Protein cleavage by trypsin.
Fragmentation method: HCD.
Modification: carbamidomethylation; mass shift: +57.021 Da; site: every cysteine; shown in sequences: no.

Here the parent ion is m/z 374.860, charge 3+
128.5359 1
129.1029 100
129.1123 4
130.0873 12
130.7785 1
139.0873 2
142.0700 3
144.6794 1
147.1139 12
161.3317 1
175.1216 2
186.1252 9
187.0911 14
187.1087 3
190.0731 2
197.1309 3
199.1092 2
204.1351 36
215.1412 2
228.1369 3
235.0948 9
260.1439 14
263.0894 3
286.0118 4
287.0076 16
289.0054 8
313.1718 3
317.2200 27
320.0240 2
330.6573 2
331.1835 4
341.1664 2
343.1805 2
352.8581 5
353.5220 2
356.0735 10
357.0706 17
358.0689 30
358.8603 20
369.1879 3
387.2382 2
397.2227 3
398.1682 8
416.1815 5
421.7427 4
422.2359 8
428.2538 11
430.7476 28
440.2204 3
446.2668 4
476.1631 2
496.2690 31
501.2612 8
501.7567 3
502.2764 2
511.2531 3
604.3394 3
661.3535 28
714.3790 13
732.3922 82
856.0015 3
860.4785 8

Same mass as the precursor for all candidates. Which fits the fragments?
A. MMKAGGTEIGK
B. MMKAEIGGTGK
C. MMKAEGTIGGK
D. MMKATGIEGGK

Candidate A.

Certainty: almost certain, 99%
Fragment assignments: 129.1029 = y1-H2O, 130.0873 = y1-NH3, 147.1139 = y1, 186.1252 = y2-H2O, 187.0911 = b3-H2O²⁺, 187.1087 = y2-NH3, 204.1351 = y2, 235.0948 = a2, 260.1439 = int(MK), 263.0894 = b2, 317.2200 = y3, 331.1835 = y7²⁺, 369.1879 = parent-NH3³⁺, 421.7427 = y9-H2O²⁺, 422.2359 = y9-NH3²⁺, 428.2538 = y4-H2O, 430.7476 = y9²⁺, 446.2668 = y4, 496.2690 = y10²⁺, 604.3394 = y6, 661.3535 = y7, 714.3790 = y8-H2O, 732.3922 = y8, 860.4785 = y9